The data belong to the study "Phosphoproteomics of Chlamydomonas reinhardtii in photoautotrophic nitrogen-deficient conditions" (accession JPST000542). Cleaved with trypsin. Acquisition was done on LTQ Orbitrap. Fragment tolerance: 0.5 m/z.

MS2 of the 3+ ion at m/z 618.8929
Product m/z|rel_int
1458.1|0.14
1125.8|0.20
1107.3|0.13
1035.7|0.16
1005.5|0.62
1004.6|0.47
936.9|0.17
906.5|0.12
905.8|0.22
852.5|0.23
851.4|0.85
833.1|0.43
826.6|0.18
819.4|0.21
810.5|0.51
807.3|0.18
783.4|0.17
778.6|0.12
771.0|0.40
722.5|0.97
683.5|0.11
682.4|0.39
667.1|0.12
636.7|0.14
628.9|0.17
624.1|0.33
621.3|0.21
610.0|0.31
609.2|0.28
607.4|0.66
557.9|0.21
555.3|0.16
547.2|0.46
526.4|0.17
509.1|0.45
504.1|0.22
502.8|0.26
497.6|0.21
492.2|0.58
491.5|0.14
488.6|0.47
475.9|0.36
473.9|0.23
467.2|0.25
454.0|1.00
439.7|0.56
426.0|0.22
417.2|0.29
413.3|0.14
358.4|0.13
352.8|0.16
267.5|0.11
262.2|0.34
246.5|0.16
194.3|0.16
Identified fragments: 262.2 is y(2)+ +SR; 492.2 is y(4)+ +DD; 607.4 is y(5)+ +D; 722.5 is y(6)+ +D; 851.4 is y(7)+ +E; 475.9 is y(8)++ +V; 624.1 is y(10)++ +S[+79.9663]E; 609.2 is b(6)+; 1004.6 is b(9)+ +S[+79.9663]EV; 502.8 is b(9)++; 682.4 is b(12)++ +EDD; 807.3 is b(8)-H3PO4+; 906.5 is b(9)-H3PO4+; 852.5 is y(7)+ isotope
Putative peptide: GHAEVDS[+79.9663]EVEDDDDSR
P(correct): 0.90
Modified residues: phosphorylation on S7 | Chemical formula: C68H104N21O38P | Theoretical neutral mass: 1853.6589 Da | Share of listed intensity explained: 36% | Measured neutral mass: 1853.657 Da | Order taken from the database: G1-D6, S7-E8, S15-R16